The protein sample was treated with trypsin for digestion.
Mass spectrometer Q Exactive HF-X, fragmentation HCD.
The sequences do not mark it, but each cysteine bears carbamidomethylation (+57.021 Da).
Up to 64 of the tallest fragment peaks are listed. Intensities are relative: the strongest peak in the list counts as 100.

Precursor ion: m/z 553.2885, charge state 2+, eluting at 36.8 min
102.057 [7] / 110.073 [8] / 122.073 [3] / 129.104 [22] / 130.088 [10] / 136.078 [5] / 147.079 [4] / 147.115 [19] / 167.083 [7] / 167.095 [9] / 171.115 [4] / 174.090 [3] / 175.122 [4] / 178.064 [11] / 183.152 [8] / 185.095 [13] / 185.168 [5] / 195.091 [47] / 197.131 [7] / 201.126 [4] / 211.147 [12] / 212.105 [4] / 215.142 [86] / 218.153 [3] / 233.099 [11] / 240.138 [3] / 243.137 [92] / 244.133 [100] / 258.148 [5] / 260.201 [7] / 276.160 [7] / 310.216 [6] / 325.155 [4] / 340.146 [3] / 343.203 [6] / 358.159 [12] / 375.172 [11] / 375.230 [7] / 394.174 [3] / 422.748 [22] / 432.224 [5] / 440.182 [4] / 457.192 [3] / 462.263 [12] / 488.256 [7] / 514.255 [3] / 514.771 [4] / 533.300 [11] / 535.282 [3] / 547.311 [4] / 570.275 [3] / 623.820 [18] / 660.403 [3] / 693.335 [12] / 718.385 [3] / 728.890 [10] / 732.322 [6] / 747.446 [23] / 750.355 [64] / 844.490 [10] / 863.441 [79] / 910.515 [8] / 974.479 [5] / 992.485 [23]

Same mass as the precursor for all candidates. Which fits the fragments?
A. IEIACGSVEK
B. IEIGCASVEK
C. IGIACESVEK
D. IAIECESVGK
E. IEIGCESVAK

The peptide is IEIGCASVEK (B).

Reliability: 0.99
Peaks accounted for: b2 243.137 | a2 215.142 | y8 863.441 | y7 750.355 | y9 992.485 | y1-H2O 129.104 | y1 147.115 | y6 693.335 | y4 462.263 | y5 533.300 | y1-NH3 130.088 | y2 276.160 | y3 375.230 | immonium E 102.057 | y2-H2O 258.148 | y9-H2O 974.479 | y8++ 432.224 | internal IG 171.115
Likely also present: GHYPNYILK/2 at m/z 552.80, with b2 195.091 | y2 260.201 | b3 358.159 | b6 732.322 | y6 747.446 | y7 910.515